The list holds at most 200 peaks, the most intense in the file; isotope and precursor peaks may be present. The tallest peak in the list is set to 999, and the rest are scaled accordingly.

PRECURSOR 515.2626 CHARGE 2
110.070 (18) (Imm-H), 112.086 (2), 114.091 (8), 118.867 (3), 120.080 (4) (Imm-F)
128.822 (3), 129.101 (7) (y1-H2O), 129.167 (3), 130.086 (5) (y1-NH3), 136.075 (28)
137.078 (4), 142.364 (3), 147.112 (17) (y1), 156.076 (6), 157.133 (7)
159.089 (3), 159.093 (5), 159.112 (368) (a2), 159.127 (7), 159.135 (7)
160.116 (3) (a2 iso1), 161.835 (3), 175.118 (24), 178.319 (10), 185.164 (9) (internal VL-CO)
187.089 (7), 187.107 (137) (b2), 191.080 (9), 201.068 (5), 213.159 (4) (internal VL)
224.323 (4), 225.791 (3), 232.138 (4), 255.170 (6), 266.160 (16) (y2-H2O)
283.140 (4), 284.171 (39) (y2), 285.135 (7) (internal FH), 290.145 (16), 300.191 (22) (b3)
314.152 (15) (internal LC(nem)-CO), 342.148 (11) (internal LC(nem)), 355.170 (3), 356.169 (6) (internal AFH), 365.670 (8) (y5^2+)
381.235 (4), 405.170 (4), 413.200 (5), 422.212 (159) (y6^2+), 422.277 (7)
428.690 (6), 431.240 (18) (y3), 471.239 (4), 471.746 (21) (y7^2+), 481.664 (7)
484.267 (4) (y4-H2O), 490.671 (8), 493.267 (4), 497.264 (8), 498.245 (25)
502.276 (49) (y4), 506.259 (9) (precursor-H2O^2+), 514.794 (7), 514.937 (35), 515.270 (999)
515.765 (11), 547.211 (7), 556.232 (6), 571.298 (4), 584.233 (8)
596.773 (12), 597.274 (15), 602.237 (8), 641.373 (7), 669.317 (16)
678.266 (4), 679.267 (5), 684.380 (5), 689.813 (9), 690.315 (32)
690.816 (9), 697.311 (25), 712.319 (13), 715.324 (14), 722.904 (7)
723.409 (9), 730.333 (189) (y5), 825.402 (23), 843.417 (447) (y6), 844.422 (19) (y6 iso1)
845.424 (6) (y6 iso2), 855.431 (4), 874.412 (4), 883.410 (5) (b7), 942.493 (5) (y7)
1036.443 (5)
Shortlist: {"SVLC(nem)AFHK": "99%"}
Modifications: N-ethylmaleimide on C4 | Calculated monoisotopic mass: 1028.5113 Da | Error: -0.7 ppm | Bonds covered: 7 of 7 | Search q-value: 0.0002

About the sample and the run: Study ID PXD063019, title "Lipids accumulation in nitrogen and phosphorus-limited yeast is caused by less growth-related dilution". Species listed for the study: Yarrowia lipolytica and Rhodotorula toruloides. The sample was digested using trypsin. The peptide ions were fragmented by HCD.